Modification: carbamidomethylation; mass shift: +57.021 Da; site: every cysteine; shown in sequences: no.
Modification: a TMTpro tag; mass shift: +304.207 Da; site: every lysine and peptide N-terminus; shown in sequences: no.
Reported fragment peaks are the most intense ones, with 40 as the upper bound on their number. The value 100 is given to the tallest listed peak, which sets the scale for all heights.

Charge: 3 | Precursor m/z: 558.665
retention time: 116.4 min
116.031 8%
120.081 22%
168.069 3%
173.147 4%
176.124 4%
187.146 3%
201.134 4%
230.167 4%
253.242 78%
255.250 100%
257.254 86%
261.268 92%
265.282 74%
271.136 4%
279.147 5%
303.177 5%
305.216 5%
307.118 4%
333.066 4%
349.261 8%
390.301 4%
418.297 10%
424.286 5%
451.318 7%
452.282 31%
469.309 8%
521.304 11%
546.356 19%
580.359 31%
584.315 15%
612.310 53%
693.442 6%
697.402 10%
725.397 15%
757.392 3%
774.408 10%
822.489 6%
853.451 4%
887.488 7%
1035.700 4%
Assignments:
303.18 → y2+
774.41 → y6+
887.49 → y7+
418.30 → b1+
546.36 → b2+
390.30 → a1+
305.22 → intact tag
Top hit: IQLQIQETLQR - highly likely, 90%
Mods: only the fixed ones
Formula: C67[13C]7H129N19[15N]2O22
Monoisotopic mass: 1672.9797 Da
Cleavages seen: 5 of 10
Measured neutral mass: 1672.973 Da
Residues whose order the peaks leave open: L3-Q4, Q6-L9, Q10-R11

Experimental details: Organism(s): Cricetulus griseus. Conditions of this sample: run type: fraction series; strain: CHO-K1 GS; material: cells; extract: tryptic peptides, high pH reversed-phase fraction; fraction: fraction 3. Cleavage enzyme: trypsin. Run on timsTOF Pro.